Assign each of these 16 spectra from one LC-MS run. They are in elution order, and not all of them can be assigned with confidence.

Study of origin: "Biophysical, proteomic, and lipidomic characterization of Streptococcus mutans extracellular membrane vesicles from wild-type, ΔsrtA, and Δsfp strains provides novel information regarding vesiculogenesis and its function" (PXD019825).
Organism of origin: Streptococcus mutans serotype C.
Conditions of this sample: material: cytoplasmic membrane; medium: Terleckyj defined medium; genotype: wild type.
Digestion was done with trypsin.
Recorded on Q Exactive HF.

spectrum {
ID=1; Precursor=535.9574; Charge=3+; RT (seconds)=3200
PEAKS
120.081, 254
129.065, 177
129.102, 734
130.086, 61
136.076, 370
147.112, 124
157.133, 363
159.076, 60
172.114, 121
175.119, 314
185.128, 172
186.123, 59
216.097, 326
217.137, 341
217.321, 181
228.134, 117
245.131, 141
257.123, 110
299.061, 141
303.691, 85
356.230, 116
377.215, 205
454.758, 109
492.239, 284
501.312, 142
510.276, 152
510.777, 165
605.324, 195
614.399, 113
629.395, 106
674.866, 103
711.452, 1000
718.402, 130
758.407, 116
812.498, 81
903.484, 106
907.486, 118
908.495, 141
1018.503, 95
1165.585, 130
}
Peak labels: imm F at 120.081, a2 at 157.133, y1 at 175.119, b2 at 185.128, y3 at 377.215, y4 at 492.239, y5 at 605.324, y6 at 718.402, y8 at 903.484, y9 at 1018.503, y10 at 1165.585
Putative IDs:
1) ALAGKFN(deam)GQLIDTTR (0.98)

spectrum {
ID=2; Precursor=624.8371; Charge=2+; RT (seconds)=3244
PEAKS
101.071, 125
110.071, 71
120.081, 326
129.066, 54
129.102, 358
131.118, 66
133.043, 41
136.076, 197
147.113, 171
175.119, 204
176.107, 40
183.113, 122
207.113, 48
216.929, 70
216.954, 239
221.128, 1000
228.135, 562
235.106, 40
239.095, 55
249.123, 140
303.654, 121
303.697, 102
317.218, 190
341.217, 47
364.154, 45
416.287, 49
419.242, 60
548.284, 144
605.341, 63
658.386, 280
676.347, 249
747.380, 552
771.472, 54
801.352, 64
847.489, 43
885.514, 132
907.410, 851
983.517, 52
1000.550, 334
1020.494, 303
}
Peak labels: imm Q at 101.071, imm F at 120.081, y1-H2O at 129.102, y1 at 147.113, a2 at 221.128, b2 at 249.123, y3 at 317.218, b3 at 364.154, y4 at 416.287, y6 at 658.386, y7 at 771.472, y8 at 885.514, y9-NH3 at 983.517, y9 at 1000.550
Putative IDs:
1) TFN(deam)NINQVGLK (0.90)

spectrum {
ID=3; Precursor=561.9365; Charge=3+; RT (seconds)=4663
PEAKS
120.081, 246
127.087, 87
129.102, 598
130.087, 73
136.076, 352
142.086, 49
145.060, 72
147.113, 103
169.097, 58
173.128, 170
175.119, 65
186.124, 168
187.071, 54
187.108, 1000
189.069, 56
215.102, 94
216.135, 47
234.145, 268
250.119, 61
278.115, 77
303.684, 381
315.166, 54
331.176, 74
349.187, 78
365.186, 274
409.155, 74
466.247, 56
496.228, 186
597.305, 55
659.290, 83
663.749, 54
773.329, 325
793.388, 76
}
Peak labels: imm F at 120.081, y1-H2O at 129.102, y1-NH3 at 130.087, imm Y at 136.076, y1 at 147.113, int(GK) at 186.124, a2 at 187.108, b2 at 215.102, y2-H2O at 216.135, y2 at 234.145, int(NY-CO) at 250.119, int(NY) at 278.115, int(TVN) at 315.166, int(GKY) at 349.187, y3 at 365.186, int(NYM) at 409.155, y4 at 496.228, y5 at 659.290, y6 at 773.329, b7-H2O at 793.388
Putative IDs:
1) DVGKYFTVNYMMSK picked at isotope +1 (0.99)

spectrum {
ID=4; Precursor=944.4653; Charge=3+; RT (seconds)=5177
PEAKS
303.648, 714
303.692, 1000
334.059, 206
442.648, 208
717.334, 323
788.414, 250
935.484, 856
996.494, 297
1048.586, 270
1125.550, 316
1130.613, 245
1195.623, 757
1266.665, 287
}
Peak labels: y6 at 788.414, y7 at 935.484, y8 at 1048.586, y10 at 1266.665
Putative IDs:
1) ARDMIEAGTFTQDQAFLFDEQIRK picked at isotope +1 (0.55)

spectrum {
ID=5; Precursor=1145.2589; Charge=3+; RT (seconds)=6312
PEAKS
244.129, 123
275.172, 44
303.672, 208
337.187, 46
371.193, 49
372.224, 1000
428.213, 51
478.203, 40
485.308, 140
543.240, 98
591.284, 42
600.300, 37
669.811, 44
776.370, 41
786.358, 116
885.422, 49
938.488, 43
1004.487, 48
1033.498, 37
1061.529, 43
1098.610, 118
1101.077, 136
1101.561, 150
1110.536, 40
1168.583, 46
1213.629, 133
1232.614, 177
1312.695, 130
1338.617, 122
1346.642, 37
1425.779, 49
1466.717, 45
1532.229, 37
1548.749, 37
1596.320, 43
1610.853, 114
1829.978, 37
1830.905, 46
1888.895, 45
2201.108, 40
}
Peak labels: b2 at 244.129, y2 at 275.172, int(IQE) at 371.193, y3 at 372.224, b4 at 428.213, int(PHDQ) at 478.203, y4 at 485.308, int(PSTAAD) at 543.240, int(PHDQL) at 591.284, b6 at 600.300, b8 at 786.358, b9 at 885.422, b19++ at 1004.487, y10 at 1098.610, y20++ at 1101.077, b21-H2O++ at 1101.561, y11 at 1213.629, b12 at 1232.614, y12 at 1312.695, y13 at 1425.779, b14 at 1466.717, y15 at 1610.853
Putative IDs:
1) KDPSTAADVFSLPHDQLGQLVDSGVIQEIPQK picked at isotope +1 (0.85)

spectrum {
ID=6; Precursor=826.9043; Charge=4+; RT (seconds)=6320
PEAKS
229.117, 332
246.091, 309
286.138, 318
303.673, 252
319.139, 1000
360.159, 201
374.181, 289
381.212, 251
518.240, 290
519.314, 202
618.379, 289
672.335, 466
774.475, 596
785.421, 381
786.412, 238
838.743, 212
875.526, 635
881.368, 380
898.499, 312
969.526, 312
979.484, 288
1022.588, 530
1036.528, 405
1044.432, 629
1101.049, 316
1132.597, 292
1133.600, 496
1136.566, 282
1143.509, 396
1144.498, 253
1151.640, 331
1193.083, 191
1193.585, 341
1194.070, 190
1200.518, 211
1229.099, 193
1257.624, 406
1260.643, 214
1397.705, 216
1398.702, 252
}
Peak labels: int(LD) at 229.117, int(NM) at 246.091, int(DLG) at 286.138, b3 at 319.139, int(MLD) at 360.159, y3 at 381.212, y6 at 672.335, y7 at 785.421, y23+++ at 838.743, y8 at 898.499, y9 at 969.526, y17++ at 979.484, y18++ at 1036.528, y19++ at 1101.049, y10 at 1132.597, y20++ at 1136.566, y21++ at 1193.585, y22++ at 1229.099, y23++ at 1257.624, y12 at 1398.702
Putative IDs:
1) GFNMLDLGANAENTAHHLHQ(deam)YAILGSFYAK (0.50)
2) GFNMLDLGANAEN(deam)TAHHLHQYAILGSFYAK (0.35)
The peaks do not settle the modification site.

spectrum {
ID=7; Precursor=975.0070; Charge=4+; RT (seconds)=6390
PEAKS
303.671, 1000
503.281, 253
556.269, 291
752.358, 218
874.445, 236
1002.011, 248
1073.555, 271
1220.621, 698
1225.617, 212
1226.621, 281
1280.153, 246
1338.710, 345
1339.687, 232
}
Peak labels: y4 at 503.281, int(PSDQK) at 556.269, b7-H2O at 752.358, b16-H2O++ at 874.445, y16++ at 1002.011, y9 at 1073.555, y10 at 1220.621, b12 at 1338.710
Putative IDs:
1) EQGLDNLKVIDLPSDQKPYVYFIFAQDQKDLQK picked at isotope +1 (0.35)
2) EQGLDN(deam)LKVIDLPSDQKPYVYFIFAQDQKDLQK (0.15)
3) EQGLDNLKVIDLPSDQ(deam)KPYVYFIFAQDQKDLQK (0.05)
The extra dalton could be deamidation or an isotope peak.

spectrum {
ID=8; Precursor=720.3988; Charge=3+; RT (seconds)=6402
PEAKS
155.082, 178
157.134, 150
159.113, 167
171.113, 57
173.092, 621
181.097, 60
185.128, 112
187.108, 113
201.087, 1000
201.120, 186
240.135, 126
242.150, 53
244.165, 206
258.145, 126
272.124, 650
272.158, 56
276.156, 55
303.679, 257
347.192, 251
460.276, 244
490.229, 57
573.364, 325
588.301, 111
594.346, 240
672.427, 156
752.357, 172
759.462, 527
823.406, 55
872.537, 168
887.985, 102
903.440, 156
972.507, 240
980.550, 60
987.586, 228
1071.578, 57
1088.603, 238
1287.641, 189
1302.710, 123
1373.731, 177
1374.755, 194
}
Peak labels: y2-H2O at 258.145, y2 at 276.156, y3 at 347.192, y4 at 460.276, b10 at 972.507
Putative IDs:
1) RTASAGLDLSQALTLAEIAEK picked at isotope +1 (0.85)

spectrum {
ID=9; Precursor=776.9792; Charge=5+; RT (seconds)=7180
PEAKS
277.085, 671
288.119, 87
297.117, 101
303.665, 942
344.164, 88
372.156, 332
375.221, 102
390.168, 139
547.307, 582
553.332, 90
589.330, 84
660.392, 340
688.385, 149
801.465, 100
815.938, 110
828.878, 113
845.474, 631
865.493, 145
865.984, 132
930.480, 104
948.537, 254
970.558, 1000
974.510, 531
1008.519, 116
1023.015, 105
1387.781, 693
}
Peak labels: int(TAD) at 288.119, y3 at 375.221, y5 at 547.307, y6 at 660.392, b14++ at 828.878, y8 at 845.474, y9 at 974.510
Putative IDs:
1) HKMTPILC(cam)C(cam)GESLETYEAGKTAEWIEGQITADLK picked at isotope +1 (0.60)

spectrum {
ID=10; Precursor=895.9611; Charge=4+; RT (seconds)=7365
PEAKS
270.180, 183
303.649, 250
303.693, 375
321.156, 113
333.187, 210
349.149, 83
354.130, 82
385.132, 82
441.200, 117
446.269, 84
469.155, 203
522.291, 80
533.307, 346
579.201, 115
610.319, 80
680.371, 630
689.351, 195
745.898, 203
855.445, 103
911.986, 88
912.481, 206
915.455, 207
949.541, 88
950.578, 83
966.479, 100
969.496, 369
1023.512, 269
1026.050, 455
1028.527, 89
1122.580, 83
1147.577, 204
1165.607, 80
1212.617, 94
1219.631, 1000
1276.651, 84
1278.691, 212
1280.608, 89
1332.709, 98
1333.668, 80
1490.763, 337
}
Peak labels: b3 at 270.180, int(FSN) at 349.149, y4 at 522.291, y14++ at 855.445, y15++ at 911.986, y15++ isotope at 912.481, b9 at 915.455, y16++ at 969.496, y17++ at 1026.050, b10 at 1028.527, y22++ at 1276.651
Putative IDs:
1) VAVMQEGSLIEEGSVLDIFSNPREDLTKDFIK picked at isotope +1 (0.90)

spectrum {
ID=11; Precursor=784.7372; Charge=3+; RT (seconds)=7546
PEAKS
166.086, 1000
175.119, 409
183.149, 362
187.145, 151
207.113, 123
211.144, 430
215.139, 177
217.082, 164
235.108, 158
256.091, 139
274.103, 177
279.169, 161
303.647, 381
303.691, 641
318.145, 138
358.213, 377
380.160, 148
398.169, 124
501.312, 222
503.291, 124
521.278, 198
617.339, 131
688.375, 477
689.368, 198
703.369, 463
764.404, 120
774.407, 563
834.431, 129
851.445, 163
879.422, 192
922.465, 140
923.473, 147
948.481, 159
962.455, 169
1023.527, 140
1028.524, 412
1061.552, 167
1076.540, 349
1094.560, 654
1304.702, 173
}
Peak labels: y1 at 166.086, int(GDT-H2O) at 256.091, int(GDT) at 274.103, y2 at 279.169, int(PLF) at 358.213, int(FYS-H2O) at 380.160, int(FYS) at 398.169, b4 at 503.291, int(PLFY) at 521.278, b5 at 617.339, b6 at 688.375, b7 at 851.445, b8 at 922.465, b8 isotope at 923.473, b9 at 1023.527, b19-H2O++ at 1028.524, b10-H2O at 1076.540, b10 at 1094.560, b12 at 1304.702
Putative IDs:
1) FKQVNAYATAPLFYSVGDTLF (0.99)

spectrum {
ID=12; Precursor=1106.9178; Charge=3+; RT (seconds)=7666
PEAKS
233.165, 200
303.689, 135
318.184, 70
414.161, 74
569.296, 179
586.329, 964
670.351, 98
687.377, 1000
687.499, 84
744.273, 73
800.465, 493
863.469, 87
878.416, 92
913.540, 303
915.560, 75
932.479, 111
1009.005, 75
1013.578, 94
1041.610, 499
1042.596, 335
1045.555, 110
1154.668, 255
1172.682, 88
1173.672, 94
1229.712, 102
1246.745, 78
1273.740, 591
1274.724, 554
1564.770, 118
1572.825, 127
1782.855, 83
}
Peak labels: a2 at 233.165, int(PSDN) at 414.161, y5-NH3 at 569.296, y5 at 586.329, y6-NH3 at 670.351, y6 at 687.377, y7 at 800.465, y8 at 913.540, b18++ at 1009.005, y9 at 1041.610, y10 at 1154.668, b10 at 1172.682, b11 at 1273.740, b14 at 1572.825
Putative IDs:
1) FISPIRPFTLTPSDNSENFIQLITPVRTN picked at isotope +1 (0.45)
2) FISPIRPFTLTPSDNSEN(deam)FIQLITPVRTN (0.20)
3) FISPIRPFTLTPSDN(deam)SENFIQLITPVRTN (0.15)
4) FISPIRPFTLTPSDNSENFIQ(deam)LITPVRTN (0.10)
The extra dalton could be deamidation or an isotope peak.

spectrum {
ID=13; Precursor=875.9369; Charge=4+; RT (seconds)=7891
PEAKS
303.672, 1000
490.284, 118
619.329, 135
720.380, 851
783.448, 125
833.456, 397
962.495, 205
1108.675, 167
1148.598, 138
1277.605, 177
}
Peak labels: y4 at 490.284, y5 at 619.329, y6 at 720.380, b7 at 783.448, y7 at 833.456, y8 at 962.495, y11 at 1277.605
Putative IDs:
1) EKLIEAVAETDEDLMMKYLEGEEITETELK picked at isotope +1 (0.60)

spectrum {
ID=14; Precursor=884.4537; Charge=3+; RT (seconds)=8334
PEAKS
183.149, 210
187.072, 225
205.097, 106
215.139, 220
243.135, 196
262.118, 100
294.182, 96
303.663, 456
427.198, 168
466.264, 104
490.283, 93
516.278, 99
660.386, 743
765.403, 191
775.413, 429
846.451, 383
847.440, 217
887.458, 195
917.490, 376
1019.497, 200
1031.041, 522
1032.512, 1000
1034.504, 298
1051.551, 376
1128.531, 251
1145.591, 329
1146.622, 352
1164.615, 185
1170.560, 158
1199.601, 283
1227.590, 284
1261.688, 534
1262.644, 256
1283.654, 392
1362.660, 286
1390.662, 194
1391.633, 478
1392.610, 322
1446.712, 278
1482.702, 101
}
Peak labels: b2 at 205.097, b3 at 262.118, y2 at 294.182, y4 at 466.264, int(PTGFL) at 516.278, y7 at 765.403, y10-NH3 at 1034.504, y10 at 1051.551, b11 at 1128.531, y11-H2O at 1146.622, y11 at 1164.615, a12 at 1199.601, b12 at 1227.590, y12 at 1261.688, a13 at 1362.660, b13 at 1390.662
Putative IDs:
1) GFGESIPTGFLVYPISQAADITAFK plus a sodium ion in place of a proton (+21.982 Da), site not determined (0.40)

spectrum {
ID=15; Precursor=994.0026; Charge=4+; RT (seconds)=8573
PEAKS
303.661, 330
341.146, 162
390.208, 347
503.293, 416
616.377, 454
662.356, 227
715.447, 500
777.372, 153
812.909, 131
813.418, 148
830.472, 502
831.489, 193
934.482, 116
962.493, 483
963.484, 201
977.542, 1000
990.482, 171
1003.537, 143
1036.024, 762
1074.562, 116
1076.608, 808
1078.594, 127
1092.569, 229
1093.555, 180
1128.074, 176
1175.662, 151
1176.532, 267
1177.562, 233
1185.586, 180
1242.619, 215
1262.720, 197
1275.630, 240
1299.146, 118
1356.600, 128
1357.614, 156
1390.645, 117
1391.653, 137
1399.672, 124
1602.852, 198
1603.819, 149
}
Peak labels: int(PNE) at 341.146, y3 at 390.208, y4 at 503.293, y5 at 616.377, y6 at 715.447, y7 at 830.472, y17++ at 962.493, y8 at 977.542, b9 at 990.482, y18++ at 1036.024, y9 at 1076.608, y19++ at 1092.569, y20++ at 1128.074, y10 at 1175.662, b11 at 1176.532, b22-NH3++ at 1177.562, y21++ at 1185.586, y22++ at 1242.619, y11 at 1262.720, b12 at 1275.630, y23++ at 1299.146, b26-H2O++ at 1390.645, b26++ at 1399.672, y14 at 1602.852, b15 at 1603.819
Putative IDs:
1) LFDQTGKEAGEVTLNDAIFGIEPNESVVFDVIISQR with a sodium ion in place of a proton (+21.982 Da) (unlocalised) (0.90)

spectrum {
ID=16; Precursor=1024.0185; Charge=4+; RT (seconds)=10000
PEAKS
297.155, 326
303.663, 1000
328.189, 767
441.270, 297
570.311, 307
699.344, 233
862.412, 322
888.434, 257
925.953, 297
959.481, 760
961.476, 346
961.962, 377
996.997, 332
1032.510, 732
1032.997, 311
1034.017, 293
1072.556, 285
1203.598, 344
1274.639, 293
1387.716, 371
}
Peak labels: int(PQA) at 297.155, b3 at 328.189, b4 at 441.270, b5 at 570.311, b6 at 699.344, b7 at 862.412, y17-H2O++ at 888.434, y18++ at 925.953, b8 at 959.481, y19++ at 961.476, y20++ at 996.997, y21++ at 1032.510, y10 at 1072.556, y11 at 1203.598, y12 at 1274.639, y13 at 1387.716
Putative IDs:
1) DIVLEEYPQASIEIVDTLAAAGGEGYLAMLAAQAREEGK picked at isotope +1 (0.90)